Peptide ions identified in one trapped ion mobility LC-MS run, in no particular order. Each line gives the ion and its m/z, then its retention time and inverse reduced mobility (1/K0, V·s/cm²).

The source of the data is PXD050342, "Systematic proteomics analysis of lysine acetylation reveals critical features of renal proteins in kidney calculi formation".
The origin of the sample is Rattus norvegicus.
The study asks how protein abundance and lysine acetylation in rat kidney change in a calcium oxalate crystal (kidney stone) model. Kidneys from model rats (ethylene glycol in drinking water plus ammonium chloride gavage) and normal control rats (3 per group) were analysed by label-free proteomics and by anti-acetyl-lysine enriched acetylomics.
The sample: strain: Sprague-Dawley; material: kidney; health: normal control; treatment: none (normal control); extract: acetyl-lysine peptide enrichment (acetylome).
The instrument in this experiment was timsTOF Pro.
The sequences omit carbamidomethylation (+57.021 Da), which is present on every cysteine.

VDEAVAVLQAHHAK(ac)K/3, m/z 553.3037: 18.5 min, 1/K0 0.855
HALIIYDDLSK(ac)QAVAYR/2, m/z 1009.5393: 42.7 min, 1/K0 1.225
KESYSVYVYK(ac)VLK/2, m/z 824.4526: 40.4 min, 1/K0 1.100
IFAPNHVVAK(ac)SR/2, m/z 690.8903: 20.5 min, 1/K0 1.050
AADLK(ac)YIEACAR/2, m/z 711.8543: 32.1 min, 1/K0 1.003
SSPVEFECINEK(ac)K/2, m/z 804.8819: 29.7 min, 1/K0 1.059
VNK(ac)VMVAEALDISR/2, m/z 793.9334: 47.6 min, 1/K0 1.067
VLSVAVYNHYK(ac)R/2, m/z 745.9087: 26.1 min, 1/K0 1.091
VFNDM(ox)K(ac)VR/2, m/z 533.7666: 15.1 min, 1/K0 0.872
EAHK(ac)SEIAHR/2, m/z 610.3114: 7.5 min, 1/K0 0.933
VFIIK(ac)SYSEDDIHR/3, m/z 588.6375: 36.0 min, 1/K0 0.874
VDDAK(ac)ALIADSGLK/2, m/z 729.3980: 41.3 min, 1/K0 1.035
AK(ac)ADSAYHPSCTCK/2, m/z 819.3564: 8.2 min, 1/K0 1.060
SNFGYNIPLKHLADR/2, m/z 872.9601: 31.4 min, 1/K0 1.131
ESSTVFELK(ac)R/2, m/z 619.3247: 32.0 min, 1/K0 0.917
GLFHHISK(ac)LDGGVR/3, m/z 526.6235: 26.5 min, 1/K0 0.803
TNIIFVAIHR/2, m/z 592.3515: 38.0 min, 1/K0 0.947
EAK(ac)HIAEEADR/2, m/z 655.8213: 8.9 min, 1/K0 0.952
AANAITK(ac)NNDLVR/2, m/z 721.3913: 22.9 min, 1/K0 1.015
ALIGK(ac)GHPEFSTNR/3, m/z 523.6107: 23.2 min, 1/K0 0.826
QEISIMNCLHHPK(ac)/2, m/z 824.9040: 31.5 min, 1/K0 1.130